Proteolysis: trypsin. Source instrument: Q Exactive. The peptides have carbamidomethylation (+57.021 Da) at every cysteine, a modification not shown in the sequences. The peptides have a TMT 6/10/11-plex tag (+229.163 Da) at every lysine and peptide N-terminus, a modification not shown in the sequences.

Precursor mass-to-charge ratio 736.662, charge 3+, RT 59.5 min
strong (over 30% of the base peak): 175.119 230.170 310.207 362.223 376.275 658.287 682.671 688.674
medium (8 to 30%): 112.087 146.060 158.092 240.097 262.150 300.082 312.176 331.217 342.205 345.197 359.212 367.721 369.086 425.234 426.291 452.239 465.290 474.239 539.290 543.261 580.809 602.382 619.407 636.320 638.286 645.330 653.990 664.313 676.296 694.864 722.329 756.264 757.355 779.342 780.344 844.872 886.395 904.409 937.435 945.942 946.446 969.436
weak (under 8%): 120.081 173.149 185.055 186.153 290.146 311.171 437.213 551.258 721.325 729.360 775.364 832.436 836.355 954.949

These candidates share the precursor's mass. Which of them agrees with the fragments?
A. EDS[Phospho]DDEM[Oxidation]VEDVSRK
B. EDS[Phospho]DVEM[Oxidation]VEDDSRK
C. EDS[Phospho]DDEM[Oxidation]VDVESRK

B; EDS[Phospho]DVEM[Oxidation]VEDDSRK.

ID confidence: 99%
Peak labels: [(112.087, "imm(R-NH3)"), (230.170, "whole tag"), (310.207, "y3²⁺"), (331.217, "a1"), (359.212, "b1"), (367.721, "y4²⁺"), (376.275, "y1"), (425.234, "y5²⁺"), (474.239, "b2"), (539.290, "y7²⁺"), (543.261, "b3-H3PO4"), (602.382, "y3-NH3"), (619.407, "y3"), (658.287, "b4-H3PO4"), (756.264, "b4"), (757.355, "b5-H3PO4"), (775.364, "y11-H2O²⁺"), (832.436, "y5-NH3"), (886.395, "b6-H3PO4")]